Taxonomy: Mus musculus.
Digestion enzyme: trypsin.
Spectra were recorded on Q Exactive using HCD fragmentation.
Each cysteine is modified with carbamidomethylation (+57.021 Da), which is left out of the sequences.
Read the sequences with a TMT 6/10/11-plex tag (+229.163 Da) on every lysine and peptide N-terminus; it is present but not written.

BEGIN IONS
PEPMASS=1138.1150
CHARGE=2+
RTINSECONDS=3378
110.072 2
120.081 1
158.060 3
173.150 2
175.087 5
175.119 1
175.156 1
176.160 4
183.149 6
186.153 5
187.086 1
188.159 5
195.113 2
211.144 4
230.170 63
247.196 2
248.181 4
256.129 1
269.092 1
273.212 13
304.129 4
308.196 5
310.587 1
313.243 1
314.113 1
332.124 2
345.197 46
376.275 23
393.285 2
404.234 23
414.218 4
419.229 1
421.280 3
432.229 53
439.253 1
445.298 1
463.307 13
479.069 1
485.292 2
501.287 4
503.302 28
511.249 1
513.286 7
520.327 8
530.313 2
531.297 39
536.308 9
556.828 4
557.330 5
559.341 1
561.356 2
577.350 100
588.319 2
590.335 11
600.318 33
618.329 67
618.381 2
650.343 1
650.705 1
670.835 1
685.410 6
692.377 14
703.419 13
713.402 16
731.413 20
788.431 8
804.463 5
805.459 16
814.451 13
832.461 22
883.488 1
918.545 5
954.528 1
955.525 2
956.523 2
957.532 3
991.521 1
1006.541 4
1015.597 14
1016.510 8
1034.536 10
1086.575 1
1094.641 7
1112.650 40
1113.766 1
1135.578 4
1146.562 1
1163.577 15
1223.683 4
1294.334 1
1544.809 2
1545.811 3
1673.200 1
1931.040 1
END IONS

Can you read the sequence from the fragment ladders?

Precursor at m/z 1138.1150 and 2+, hence neutral mass 2274.215 Da.

y series read C-terminus first; origin at water plus a proton (19.018):
y1 376.275: +357.257 = K(+229.16)
y2 463.307: +87.032 = S
y3 520.327: +57.020 = G
y4 577.350: +57.023 = G
y5 692.377: +115.027 = D
y6 805.459: +113.082 = L/I
y7 918.545: +113.086 = L/I
y8 1015.597: +97.052 = P
y9 1112.650: +97.053 = P
y ion 1544.809: +432.159 = an unread stretch
y ion 1931.040: +386.231 = an unread stretch
From the final y ion to the whole peptide (MH+): 344.18 = D with the terminal +229.16

Stepping through the b ions from the N-terminus, beginning from a proton (1.007):
b1 345.197: +344.190 = D with the terminal +229.16
b2 432.229: +87.032 = S
b3 531.297: +99.068 = V
b4 618.329: +87.032 = S
b5 731.413: +113.084 = L/I
b6 832.461: +101.048 = T
b ion 1034.536: +202.075 = possibly A + M, or D + S
b ion 1163.577: +129.041 = E

So far the sequence reads DSVSLT<gap 202.075>EPPLLDGGSK, with masses in place of the unread parts. L stands for leucine or isoleucine, which have the same mass.

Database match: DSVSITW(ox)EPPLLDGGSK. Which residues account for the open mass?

Gap 202.075 -> W(ox) (202.074)
Calculated mass 2274.215 Da; observed 2274.215 Da.

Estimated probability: 90%
Annotated peaks:
- 183.149: internal-PL-CO
- 195.113: internal-PP
- 211.144: internal-PL
- 230.170: cleaved tag
- 304.129: internal-TW(ox)
- 308.196: internal-PPL
- 314.113: internal-W(ox)E-H2O
- 332.124: internal-W(ox)E
- 345.197: b1
- 376.275: y1
- 404.234: a2
- 414.218: b2-H2O
- 421.280: internal-PPLL
- 432.229: b2
- 439.253: internal-PLLD
- 445.298: y2-H2O
- 463.307: y2
- 503.302: a3
- 513.286: b3-H2O
- 520.327: y3
- 531.297: b3
- 536.308: internal-PPLLD
- 556.828: y9 2+
- 557.330: y9 2+ isotope
- 559.341: y4-H2O
- 577.350: y4
- 590.335: a4
- 600.318: b4-H2O
- 618.329: b4
- 692.377: y5
- 703.419: a5
- 713.402: b5-H2O
- 731.413: b5
- 788.431: y6-NH3
- 804.463: a6
- 805.459: y6
- 814.451: b6-H2O
- 832.461: b6
- 918.545: y7
- 1006.541: a7
- 1015.597: y8
- 1034.536: b7
- 1094.641: y9-H2O
- 1112.650: y9
- 1135.578: a8
- 1163.577: b8
- 1223.683: y10-H2O
- 1544.809: y12
- 1931.040: y16